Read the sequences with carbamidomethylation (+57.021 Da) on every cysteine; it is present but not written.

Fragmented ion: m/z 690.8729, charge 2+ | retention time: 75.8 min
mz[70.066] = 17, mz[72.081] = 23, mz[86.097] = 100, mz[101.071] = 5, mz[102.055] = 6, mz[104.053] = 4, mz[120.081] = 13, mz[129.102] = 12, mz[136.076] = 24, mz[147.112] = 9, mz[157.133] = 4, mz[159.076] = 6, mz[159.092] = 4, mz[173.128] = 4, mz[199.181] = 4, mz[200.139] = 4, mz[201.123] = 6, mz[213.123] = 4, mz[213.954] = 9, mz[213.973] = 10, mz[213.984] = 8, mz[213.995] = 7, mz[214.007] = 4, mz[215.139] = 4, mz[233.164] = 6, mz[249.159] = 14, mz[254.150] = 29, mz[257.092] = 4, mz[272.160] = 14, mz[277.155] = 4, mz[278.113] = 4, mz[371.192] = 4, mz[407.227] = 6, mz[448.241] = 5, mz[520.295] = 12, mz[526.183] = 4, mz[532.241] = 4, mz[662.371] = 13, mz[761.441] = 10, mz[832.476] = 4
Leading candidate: ASIYNAVTIDSVK [0.99]
Calculated monoisotopic mass: 1379.7296 Da
Error: +1.2 ppm
Intensity explained: 68%
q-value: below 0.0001
Protein match: phosphoserine transaminase (CNAG_05398, J9VZE5)
Location: 387-399
Protein's organism: Cryptococcus neoformans
Precursor neutral mass: 1379.731 Da
Peak assignments:
147.11	y1+ +K
448.24	y4+ +DSV
662.37	y6+ +TI
761.44	y7+ +V
832.48	y8+ +A
159.08	b2+ +AS
272.16	b3+ +I
129.10	y1-H2O+
254.15	b3-H2O+
532.24	b5-NH3+
173.13	internal SI-CO
201.12	internal SI
215.14	internal TI
249.16	internal IY-CO
277.16	internal IY
278.11	internal YN
72.08	immonium V
86.10	immonium L/I
136.08	immonium Y

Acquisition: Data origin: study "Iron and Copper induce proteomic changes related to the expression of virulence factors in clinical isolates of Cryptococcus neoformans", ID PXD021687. The sample was obtained from Cryptococcus neoformans VNI. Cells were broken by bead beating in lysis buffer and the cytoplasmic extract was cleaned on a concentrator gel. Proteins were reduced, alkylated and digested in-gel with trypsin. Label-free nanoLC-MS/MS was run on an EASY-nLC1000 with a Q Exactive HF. Sample conditions: strain: clinical isolate 2807 (VNI); material: cytoplasmic protein extract of yeast cells; medium: minimal medium. The digesting enzyme was trypsin. Analysis was carried out on Q Exactive HF.